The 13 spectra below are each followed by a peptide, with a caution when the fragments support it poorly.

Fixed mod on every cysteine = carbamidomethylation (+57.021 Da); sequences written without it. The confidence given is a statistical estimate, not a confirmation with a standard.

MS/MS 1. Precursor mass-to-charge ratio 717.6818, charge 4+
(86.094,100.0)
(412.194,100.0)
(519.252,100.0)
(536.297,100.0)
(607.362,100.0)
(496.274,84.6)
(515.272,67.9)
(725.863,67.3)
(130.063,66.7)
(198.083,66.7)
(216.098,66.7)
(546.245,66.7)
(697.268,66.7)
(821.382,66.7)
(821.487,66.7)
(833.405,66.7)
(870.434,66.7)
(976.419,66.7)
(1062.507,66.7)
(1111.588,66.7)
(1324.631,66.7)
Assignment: no reliable match

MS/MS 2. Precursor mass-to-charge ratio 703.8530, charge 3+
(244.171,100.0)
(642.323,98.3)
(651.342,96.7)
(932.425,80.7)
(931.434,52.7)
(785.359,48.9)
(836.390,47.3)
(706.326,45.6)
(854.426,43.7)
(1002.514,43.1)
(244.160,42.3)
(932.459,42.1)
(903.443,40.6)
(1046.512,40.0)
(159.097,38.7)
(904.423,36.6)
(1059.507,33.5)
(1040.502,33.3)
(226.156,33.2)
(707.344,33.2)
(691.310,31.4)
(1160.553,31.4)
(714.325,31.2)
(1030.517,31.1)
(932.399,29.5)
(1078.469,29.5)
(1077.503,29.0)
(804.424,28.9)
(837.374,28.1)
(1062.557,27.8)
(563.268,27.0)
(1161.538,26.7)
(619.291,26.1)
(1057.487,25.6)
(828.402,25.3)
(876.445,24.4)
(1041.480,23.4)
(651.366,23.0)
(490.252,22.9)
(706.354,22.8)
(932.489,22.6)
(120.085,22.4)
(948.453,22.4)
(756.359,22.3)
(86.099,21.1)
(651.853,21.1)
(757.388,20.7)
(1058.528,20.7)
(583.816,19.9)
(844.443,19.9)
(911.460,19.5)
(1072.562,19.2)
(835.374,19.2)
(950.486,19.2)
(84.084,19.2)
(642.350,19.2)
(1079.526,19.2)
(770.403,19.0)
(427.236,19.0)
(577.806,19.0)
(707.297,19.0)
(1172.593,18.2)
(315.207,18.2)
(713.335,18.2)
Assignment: not identified

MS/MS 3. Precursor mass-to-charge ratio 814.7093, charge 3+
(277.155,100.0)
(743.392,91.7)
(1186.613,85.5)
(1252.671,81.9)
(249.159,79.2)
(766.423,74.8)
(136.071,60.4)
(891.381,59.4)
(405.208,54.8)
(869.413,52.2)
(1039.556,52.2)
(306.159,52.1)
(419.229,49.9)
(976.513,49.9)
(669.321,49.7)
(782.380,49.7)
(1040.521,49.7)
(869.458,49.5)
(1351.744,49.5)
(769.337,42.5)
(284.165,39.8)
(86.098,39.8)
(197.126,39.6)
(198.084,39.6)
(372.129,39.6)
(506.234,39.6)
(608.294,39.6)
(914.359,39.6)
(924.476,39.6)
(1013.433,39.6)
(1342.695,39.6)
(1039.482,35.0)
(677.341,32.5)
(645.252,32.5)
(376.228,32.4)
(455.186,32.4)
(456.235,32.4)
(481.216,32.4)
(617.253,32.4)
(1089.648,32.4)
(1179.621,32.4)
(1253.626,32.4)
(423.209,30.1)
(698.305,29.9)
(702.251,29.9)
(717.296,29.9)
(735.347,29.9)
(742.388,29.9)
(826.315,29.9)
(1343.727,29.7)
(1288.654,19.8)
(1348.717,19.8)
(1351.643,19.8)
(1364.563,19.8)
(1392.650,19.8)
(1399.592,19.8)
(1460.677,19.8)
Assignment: not identified

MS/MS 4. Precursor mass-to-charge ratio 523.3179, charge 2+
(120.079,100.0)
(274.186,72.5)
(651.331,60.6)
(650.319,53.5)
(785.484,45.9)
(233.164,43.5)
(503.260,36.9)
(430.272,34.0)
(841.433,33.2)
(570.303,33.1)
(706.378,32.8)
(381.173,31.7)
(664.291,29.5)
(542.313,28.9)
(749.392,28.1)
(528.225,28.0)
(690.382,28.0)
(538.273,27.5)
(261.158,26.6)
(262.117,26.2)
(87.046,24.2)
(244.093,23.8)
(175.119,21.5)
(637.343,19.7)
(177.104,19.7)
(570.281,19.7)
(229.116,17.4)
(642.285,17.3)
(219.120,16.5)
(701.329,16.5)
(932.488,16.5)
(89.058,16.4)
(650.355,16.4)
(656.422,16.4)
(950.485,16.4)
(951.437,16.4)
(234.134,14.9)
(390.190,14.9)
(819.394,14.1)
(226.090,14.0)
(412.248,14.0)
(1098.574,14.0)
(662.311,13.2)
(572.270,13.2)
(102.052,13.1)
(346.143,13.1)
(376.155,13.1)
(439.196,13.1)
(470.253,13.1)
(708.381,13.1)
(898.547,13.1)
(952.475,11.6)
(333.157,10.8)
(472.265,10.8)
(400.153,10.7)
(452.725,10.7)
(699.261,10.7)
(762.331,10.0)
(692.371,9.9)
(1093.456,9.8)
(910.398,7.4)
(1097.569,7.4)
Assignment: FLELLPVSK - 0.45
Fragment matches:
430.27 y4
656.42 y6 +LL
785.48 y7 +E
898.55 y8 +L
261.16 b2 +FL
412.25 y4-18
233.16 a2
120.08 imm F

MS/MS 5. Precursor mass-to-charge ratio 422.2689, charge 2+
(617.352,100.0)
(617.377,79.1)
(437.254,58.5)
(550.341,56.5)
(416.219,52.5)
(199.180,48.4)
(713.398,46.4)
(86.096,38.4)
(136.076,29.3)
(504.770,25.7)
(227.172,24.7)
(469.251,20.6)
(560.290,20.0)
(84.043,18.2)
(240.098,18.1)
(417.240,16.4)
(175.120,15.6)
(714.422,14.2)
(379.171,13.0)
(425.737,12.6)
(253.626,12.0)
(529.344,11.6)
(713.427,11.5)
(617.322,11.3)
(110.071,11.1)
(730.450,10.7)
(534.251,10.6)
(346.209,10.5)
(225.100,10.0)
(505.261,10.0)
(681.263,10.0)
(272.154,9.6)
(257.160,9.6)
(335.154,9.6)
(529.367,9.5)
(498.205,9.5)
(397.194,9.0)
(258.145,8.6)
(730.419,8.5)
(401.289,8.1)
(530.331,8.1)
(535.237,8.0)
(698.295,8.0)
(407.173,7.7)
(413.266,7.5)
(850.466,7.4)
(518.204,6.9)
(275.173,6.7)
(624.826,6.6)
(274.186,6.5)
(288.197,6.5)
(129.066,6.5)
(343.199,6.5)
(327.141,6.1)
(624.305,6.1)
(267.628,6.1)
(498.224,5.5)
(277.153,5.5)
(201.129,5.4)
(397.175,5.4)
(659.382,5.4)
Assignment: LISLAAQK - 0.60 or LIISELR - 0.15 or ILTVELR - 0.15
The fragments do not clearly separate these candidates.
Fragment matches under the best match:
275.17 y2 +QK
346.21 y3 +A
417.24 y4 +A
530.33 y5 +L
617.35 y6 +S
730.45 y7 +I
227.17 b2 +LI
258.15 y2-17
257.16 y5-17^2
713.43 y7-17
199.18 a2
413.27 precursor-18^2
343.20 int. SLAA
84.04 imm Q-17
86.10 imm L/I

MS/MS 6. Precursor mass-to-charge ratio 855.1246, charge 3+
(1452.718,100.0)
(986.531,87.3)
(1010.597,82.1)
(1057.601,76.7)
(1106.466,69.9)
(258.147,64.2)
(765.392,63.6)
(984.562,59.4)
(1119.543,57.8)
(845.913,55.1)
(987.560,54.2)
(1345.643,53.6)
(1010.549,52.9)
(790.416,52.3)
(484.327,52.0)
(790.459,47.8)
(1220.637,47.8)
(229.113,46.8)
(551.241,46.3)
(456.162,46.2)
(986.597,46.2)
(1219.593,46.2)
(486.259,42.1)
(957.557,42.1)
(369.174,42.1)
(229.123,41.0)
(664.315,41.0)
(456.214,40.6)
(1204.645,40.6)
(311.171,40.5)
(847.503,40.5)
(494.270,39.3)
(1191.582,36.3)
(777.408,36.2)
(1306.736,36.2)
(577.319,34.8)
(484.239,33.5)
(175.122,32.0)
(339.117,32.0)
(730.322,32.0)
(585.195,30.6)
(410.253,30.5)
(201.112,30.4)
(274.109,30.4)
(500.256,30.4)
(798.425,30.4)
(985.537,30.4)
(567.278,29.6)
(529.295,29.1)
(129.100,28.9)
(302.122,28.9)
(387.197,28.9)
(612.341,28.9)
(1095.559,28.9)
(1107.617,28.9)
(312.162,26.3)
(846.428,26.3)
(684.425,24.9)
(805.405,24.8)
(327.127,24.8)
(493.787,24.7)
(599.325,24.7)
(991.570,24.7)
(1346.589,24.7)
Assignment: no reliable match

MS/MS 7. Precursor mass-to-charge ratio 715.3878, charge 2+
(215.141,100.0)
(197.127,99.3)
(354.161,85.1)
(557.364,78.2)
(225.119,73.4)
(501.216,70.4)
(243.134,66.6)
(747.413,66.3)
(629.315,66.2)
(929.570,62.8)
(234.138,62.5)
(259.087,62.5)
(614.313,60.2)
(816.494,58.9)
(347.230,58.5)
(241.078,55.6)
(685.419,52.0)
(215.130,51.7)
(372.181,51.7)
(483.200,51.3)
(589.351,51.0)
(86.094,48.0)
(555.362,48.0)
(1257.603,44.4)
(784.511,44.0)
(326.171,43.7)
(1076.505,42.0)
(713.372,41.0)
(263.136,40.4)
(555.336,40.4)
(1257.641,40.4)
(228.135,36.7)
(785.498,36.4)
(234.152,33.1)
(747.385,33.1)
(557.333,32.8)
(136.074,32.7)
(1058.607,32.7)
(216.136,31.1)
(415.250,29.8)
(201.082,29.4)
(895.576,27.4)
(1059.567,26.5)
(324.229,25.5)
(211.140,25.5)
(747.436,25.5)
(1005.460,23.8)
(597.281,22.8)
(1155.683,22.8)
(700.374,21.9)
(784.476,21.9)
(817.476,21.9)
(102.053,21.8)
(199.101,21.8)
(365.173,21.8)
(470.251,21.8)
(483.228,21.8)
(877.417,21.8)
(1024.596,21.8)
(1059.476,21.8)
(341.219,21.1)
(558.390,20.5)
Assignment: unknown

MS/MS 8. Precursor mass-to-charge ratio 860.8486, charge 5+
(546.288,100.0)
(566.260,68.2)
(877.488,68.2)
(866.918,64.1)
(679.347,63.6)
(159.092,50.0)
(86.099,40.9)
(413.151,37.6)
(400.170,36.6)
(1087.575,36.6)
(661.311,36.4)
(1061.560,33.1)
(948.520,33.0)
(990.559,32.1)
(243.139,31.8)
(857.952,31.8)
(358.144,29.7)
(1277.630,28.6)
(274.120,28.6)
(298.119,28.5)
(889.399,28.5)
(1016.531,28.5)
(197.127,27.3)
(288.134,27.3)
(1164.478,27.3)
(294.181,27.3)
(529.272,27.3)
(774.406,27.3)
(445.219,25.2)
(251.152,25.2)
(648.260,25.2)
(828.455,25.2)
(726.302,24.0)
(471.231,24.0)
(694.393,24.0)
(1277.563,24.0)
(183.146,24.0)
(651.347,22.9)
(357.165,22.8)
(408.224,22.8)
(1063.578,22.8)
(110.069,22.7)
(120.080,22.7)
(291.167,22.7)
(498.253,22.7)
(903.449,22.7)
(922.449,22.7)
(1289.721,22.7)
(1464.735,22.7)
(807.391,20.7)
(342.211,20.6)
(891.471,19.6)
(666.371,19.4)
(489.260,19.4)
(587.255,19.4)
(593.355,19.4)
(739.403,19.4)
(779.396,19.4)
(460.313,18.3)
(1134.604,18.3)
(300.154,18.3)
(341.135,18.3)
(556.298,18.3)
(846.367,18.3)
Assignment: none found

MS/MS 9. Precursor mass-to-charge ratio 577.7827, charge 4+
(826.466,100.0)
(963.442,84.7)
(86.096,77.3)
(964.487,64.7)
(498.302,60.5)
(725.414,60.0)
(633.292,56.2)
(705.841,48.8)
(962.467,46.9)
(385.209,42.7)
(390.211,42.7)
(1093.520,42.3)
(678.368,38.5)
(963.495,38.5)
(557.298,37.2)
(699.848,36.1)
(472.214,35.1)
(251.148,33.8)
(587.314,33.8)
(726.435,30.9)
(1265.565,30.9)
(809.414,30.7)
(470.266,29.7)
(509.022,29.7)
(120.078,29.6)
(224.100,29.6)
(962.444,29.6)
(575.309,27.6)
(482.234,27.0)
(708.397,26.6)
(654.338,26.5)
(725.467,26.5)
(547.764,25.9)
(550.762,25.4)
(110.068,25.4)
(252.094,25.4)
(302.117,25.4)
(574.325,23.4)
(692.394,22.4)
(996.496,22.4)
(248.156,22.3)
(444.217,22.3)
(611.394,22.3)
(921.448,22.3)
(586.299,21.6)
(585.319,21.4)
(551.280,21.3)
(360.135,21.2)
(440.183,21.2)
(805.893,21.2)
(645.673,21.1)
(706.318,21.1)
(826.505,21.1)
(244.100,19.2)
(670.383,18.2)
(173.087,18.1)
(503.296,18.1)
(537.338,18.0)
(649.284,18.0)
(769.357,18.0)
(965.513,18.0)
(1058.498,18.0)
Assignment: no peptide assigned

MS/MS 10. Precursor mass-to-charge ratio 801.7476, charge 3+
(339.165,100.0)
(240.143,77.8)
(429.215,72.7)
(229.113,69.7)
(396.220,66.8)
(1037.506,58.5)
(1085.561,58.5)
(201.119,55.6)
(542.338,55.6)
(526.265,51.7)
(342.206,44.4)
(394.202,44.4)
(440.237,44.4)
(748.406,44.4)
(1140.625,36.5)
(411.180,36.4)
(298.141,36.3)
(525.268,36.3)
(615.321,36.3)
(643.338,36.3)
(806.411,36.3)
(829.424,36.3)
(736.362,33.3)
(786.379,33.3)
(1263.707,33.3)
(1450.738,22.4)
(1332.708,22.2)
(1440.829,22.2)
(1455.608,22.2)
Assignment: no peptide assigned

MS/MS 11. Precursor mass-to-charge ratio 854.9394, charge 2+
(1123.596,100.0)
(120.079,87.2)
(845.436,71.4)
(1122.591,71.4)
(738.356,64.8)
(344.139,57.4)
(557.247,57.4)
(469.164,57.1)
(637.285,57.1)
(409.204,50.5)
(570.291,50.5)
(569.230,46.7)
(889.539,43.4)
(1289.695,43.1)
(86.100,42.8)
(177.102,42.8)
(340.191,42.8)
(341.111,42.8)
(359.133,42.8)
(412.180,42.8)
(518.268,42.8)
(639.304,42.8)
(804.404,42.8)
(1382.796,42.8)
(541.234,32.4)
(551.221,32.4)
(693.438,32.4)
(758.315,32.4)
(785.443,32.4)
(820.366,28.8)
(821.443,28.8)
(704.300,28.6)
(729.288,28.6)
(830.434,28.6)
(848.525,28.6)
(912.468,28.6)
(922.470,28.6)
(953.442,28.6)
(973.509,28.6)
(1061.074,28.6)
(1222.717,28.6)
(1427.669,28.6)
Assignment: no confident match

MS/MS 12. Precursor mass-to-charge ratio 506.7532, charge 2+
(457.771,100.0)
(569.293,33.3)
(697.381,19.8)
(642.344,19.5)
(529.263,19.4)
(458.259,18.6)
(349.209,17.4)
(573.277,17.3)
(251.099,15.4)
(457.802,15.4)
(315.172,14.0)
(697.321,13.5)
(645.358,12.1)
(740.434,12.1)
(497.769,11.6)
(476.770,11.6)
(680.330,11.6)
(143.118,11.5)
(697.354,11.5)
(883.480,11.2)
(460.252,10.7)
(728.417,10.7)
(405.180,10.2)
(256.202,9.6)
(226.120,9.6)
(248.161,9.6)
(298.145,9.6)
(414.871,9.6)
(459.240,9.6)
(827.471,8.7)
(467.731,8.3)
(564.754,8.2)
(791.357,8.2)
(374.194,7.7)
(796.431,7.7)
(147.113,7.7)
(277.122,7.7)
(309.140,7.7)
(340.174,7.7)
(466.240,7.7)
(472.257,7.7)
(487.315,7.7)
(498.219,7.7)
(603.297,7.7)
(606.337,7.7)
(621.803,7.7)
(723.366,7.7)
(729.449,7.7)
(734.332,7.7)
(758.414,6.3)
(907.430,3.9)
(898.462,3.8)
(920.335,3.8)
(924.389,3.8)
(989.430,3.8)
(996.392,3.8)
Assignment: ESVQGYTTK - 0.95
Bonds covered: 6 of 8
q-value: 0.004
From protein: Ubiquitin carboxyl-terminal hydrolase 10 (USP10, Q14694)
Fragment matches:
147.11 y1 +K
248.16 y2 +T
349.21 y3 +T
569.29 y5 +GY
697.35 y6 +Q
796.43 y7 +V
680.33 y6-17
340.17 y6-18^2
298.15 b3-18

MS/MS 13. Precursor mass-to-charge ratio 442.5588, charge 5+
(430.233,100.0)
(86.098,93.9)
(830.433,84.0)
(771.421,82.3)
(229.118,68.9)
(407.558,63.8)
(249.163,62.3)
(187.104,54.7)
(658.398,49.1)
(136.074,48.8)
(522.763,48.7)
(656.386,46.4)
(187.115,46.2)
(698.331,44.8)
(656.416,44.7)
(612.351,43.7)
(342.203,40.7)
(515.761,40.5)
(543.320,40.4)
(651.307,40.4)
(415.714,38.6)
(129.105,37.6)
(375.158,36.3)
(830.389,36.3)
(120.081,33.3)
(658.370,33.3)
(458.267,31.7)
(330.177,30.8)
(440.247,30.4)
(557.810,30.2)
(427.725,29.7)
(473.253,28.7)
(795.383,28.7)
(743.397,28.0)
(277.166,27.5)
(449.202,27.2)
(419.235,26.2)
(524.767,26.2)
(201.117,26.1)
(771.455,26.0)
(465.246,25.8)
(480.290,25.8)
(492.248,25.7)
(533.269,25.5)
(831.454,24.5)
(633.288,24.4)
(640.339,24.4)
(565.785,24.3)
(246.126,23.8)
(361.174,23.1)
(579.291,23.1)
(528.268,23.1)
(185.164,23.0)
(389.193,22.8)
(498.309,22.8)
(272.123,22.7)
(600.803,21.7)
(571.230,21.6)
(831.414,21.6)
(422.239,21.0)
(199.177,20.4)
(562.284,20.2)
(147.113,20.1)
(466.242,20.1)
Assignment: unidentified

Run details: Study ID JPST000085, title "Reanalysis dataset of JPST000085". The sample was sourced from Homo sapiens. Proteins were cut into peptides with trypsin. Measurements were performed with TripleTOF 5600 as the instrument.